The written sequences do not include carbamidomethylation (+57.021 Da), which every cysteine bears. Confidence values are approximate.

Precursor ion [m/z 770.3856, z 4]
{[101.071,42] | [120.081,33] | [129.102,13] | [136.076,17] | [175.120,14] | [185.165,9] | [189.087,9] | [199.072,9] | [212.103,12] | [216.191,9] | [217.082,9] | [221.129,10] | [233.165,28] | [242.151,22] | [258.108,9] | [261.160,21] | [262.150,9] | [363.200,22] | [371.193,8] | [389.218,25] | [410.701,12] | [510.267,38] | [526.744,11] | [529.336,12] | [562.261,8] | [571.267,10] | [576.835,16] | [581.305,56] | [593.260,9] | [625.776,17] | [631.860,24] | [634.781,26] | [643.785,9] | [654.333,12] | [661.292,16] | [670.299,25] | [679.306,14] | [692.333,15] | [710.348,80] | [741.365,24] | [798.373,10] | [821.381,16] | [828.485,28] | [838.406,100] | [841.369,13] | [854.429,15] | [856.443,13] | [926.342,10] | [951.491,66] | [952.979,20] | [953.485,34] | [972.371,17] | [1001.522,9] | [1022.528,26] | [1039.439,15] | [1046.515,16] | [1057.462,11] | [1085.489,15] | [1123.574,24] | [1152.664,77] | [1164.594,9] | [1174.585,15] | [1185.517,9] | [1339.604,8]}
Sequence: FTTIRPNESQPSDGITGLYFLSGAVHDR
ID confidence: 0.90
PTMs: none | Formula: C136H208N38O44 | Theoretical neutral mass: 3077.5207 Da | Error: -2.4 ppm | Cleavages seen: 7 of 27 | Species: Mus musculus
Peak assignments: 101.07 is immonium Q | 120.08 is immonium F | 136.08 is immonium Y | 175.12 is y1 | 221.13 is a2 | 371.19 is y7++ | 654.33 is y6 | 741.37 is y7 | 952.98 is y18++ | 953.49 is y18++ M+1 | 1001.52 is y9 | 1046.52 is b9 | 1164.59 is y10 | 1174.59 is b10

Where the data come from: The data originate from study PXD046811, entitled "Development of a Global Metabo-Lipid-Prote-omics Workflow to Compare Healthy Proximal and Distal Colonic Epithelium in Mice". Biological source: Mus musculus. Sample details: genotype: wild type; health: healthy. Digestion of the proteins employed trypsin. Recorded with HCD fragmentation (instrument: Q Exactive HF-X).